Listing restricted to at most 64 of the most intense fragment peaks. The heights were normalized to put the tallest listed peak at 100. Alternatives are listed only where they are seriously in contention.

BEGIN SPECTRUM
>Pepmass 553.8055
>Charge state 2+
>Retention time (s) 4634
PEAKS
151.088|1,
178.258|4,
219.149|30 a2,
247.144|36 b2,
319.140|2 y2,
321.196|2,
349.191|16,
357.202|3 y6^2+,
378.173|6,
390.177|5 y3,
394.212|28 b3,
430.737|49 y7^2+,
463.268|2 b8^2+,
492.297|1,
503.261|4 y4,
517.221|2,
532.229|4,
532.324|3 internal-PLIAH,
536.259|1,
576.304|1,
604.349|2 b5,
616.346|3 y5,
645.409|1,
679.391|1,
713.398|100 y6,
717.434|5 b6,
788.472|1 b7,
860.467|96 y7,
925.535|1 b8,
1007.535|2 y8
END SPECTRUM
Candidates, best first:
1. VFFPLIAHY: 99%
Mods: none
Theoretical neutral mass: 1105.5961 Da
Error: +0.4 ppm
Intensity explained: 90%
Cleavages seen: 8 of 8
Protein: Exostosin-like 3 (EXTL3, O43909)
Species: Homo sapiens
Order taken from the database: none

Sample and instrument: Biological source: Homo sapiens. Experimental condition: material: brain tumor tissue; clinical group: medulloblastoma; extract: HLA class I immunoprecipitation (W6/32). No digest: the peptides were measured without adding a protease. Precursors were fragmented using CID; instrument: Orbitrap Fusion Lumos.